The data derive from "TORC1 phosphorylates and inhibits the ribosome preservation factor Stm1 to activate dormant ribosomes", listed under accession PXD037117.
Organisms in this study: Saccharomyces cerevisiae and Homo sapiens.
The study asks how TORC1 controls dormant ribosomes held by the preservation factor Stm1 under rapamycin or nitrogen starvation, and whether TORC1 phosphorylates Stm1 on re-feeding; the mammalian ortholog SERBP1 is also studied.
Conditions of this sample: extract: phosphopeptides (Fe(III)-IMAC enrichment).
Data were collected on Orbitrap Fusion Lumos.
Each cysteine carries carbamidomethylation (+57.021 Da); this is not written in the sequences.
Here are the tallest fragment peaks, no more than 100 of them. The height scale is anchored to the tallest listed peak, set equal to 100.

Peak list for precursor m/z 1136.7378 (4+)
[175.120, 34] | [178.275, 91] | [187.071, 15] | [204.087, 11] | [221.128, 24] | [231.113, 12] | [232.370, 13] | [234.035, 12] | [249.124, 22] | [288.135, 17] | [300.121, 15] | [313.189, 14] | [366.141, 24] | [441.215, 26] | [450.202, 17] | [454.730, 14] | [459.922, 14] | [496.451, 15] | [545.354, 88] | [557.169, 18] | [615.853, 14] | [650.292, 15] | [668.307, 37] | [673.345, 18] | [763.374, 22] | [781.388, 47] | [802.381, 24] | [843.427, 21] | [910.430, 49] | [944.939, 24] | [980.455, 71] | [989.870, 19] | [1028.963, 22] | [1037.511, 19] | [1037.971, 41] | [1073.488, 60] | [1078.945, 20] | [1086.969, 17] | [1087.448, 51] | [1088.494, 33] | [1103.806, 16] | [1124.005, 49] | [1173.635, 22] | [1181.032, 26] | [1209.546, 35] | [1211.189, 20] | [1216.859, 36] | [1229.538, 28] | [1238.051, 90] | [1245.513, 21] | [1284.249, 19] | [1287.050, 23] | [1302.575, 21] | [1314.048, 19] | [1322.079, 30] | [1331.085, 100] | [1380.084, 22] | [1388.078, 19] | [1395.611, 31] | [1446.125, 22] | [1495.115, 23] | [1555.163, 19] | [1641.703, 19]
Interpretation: FTGYQAIQQQSSSETEGEGGNTADAS(ph)SEEEGDRVEEDGKGKR
Assignment confidence: 75%
Alternative assignments: FTGYQAIQQQSSSETEGEGGNTADASS(ph)EEEGDRVEEDGKGKR, 20%
The doubt is over which residue is modified.
Observed mass: 4542.922 Da
Ion assignments under the best match: 175.120 is y1; 187.071 is int EG; 221.128 is a2; 231.113 is b2-H2O; 249.124 is b2; 288.135 is b3-H2O; 313.189 is int QAI; 450.202 is int TGYQ; 545.354 is y5; 650.292 is b6-H2O; 668.307 is b6; 673.345 is y12^2; 763.374 is b7-H2O; 781.388 is b7; 802.381 is y14^2; 910.430 is y16^2; 944.939 is y17-H3PO4^2; 980.455 is y18-H3PO4^2; 1037.511 is b9; 1037.971 is y19-H3PO4^2; 1073.488 is y20-H3PO4^2; 1086.969 is y19^2; 1124.005 is y21-H3PO4^2; 1173.635 is y10; 1181.032 is y22-H3PO4^2; 1209.546 is y23-H3PO4^2; 1238.051 is y24-H3PO4^2; 1287.050 is y24^2; 1302.575 is y25-H3PO4^2; 1331.085 is y26-H3PO4^2; 1380.084 is y26^2; 1446.125 is y28-H3PO4^2; 1495.115 is y28^2